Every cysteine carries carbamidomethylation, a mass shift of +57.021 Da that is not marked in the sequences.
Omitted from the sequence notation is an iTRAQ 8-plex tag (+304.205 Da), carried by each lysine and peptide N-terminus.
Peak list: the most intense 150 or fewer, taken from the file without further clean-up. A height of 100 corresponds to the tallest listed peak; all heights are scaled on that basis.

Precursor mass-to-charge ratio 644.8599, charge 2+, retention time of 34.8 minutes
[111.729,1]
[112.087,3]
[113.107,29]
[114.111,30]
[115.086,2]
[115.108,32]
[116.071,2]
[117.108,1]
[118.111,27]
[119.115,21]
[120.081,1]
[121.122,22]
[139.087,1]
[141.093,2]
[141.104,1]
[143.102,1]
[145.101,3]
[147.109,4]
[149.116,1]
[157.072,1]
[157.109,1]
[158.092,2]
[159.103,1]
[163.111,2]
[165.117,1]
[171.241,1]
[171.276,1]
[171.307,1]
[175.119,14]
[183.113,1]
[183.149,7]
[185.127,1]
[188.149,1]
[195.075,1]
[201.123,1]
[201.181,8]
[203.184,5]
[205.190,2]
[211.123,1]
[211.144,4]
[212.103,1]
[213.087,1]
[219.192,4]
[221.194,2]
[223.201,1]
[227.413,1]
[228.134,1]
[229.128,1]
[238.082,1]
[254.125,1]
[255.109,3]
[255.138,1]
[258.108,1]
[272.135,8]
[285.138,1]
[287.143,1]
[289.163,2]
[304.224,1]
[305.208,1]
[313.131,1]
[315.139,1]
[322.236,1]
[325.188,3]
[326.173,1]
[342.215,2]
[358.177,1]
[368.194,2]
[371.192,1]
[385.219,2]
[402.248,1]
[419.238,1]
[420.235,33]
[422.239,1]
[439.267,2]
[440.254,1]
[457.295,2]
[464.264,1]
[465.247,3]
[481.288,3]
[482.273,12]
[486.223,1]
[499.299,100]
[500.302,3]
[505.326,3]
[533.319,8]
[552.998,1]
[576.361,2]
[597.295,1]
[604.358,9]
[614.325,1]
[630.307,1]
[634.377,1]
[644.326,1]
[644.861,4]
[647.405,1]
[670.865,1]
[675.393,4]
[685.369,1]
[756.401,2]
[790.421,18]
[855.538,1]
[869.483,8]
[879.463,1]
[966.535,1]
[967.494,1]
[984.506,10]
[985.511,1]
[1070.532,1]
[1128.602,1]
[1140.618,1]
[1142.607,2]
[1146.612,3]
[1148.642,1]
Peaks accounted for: R-NH3 immonium (112.09); reporter ion (113.11); reporter ion (114.11); reporter ion (115.11); reporter ion (117.11); reporter ion (118.11); reporter ion (119.12); reporter ion (121.12); y1-H2O (157.11); y1-NH3 (158.09); y1 (175.12); internal-PL-CO (183.15); internal-LA (185.13); internal-PL (211.14); internal-DP (213.09); internal-LN (228.13); internal-AAD (258.11); y2-NH3 (272.14); y2 (289.16); internal-PLN (325.19); internal-DPL (326.17); internal-LAAD (371.19); y3-NH3 (385.22); y3 (402.25); b1 (420.24); y4-H2O (481.29); y4-NH3 (482.27); y4 (499.30); y4 M+1 (500.30); a2 (505.33); b2 (533.32); a3 (576.36); y5-NH3 (597.30); b3 (604.36); y5 (614.33); p++ (644.86); a4 (647.41); b4 (675.39); y6 (685.37); y7 (756.40); b5 (790.42); y8 (869.48)
Suggested sequence: DLAADPLNR
Match confidence: 99%
Modifications: only the fixed ones | Formula: C48[13C]7H93N16[15N]O18 | Monoisotopic mass: 1287.7090 Da | Intensity explained: 80% | Bond coverage: 8 of 8 | Order not shown by the fragments: none

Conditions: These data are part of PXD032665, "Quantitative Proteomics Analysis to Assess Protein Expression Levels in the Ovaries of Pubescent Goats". Sample: Capra hircus. The sample: strain: Anhui white goat; material: ovary; itraq mix: prepubertal and pubertal ovaries. Digestion protease: trypsin. Spectra from Q Exactive HF.